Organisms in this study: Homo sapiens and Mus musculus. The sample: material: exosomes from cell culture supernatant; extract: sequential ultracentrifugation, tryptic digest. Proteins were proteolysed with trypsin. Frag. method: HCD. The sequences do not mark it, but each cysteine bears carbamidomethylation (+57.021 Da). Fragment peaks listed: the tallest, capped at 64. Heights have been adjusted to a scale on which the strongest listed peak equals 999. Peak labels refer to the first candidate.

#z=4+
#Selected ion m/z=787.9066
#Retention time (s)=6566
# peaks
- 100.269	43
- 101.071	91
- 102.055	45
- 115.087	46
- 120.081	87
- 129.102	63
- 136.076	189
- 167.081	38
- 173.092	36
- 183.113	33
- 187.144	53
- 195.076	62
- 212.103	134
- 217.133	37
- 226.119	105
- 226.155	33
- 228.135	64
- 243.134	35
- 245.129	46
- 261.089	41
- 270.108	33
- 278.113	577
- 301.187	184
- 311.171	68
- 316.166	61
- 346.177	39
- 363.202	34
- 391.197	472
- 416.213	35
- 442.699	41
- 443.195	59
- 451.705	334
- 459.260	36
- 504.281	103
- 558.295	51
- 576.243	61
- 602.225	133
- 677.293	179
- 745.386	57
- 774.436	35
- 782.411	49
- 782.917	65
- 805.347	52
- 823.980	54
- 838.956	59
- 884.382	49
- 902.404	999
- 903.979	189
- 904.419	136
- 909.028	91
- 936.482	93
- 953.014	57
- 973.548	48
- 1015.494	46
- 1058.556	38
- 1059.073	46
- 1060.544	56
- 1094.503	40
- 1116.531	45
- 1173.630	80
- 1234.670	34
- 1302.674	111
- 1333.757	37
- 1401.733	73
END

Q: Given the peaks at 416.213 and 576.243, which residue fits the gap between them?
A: The gap amounts to 160.030; the matching residue is cysteine (C) with carbamidomethylation at residue mass 160.031.

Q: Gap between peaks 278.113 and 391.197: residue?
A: They sit 113.084 apart, and that matches leucine or isoleucine (L/I) (residue mass 113.084).

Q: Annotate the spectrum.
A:
ion	m/z
imm(Q)	101.071
imm(E)	102.055
imm(F)	120.081
y1-H2O	129.102
imm(Y)	136.076
internal-FP-CO	217.133
internal-PQ	226.119
y2-H2O	226.155
internal-NI	228.135
internal-LE	243.134
internal-FP	245.129
b2-NH3	261.089
internal-DGP	270.108
b2	278.113
y3	301.187
internal-PFA	316.166
a3	363.202
b3	391.197
y4	416.213
y8-H2O^2+	442.699
y8-NH3^2+	443.195
y8^2+	451.705
b4	504.281
internal-PFALE	558.295
y5	576.243
internal-PQTCD	602.225
y6	677.293
internal-PKKDEF	745.386
b13^2+	782.411
b13^2+ iso1	782.917
y7	805.347
b14^2+	838.956
y8	902.404
b16^2+	953.014
y9	1015.494
b18-H2O^2+	1058.556
y10	1116.531

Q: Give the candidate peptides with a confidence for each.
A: YNILPKKDEFPFALEVQTLPQTCDGPK, probability 0.99

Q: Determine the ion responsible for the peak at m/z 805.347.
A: Ion y7 is the peak at m/z 805.347: the last 7 residues (QTCDGPK), charge 1+.